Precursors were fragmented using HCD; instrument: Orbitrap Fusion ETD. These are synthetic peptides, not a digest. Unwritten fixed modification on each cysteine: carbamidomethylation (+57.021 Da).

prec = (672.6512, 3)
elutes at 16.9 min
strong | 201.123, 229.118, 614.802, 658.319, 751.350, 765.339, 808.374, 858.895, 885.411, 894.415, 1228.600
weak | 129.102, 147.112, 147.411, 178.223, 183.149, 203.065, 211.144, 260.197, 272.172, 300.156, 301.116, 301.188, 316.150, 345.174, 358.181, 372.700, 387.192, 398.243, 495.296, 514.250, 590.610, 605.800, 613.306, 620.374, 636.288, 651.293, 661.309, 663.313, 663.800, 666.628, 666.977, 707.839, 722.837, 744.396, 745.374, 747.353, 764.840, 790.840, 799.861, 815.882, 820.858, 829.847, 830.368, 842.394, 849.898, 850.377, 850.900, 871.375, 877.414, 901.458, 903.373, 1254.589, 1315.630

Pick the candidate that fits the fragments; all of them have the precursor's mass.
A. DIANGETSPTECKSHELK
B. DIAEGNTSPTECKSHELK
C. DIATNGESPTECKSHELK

The answer is DIATNGESPTECKSHELK, option C. Counting the matched b and y ions gives 12 for A, 12 for B and 14 for C.

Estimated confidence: 99%
Fragment assignments:
| m/z | ion |
|---|---|
| 129.102 | y1-H2O |
| 147.112 | y1 |
| 201.123 | a2 |
| 229.118 | b2 |
| 260.197 | y2 |
| 300.156 | b3 |
| 301.116 | internal NGE |
| 605.800 | y10-H2O 2+ |
| 614.802 | y10 2+ |
| 658.319 | y11 2+ |
| 666.977 | p-NH3 3+ |
| 722.837 | y12 2+ |
| 751.350 | y13 2+ |
| 799.861 | y14-NH3 2+ |
| 808.374 | y14 2+ |
| 849.898 | y15-H2O 2+ |
| 850.377 | y15-NH3 2+ |
| 858.895 | y15 2+ |
| 894.415 | y16 2+ |
| 901.458 | y7 |
| 1228.600 | y10 |
| 1315.630 | y11 |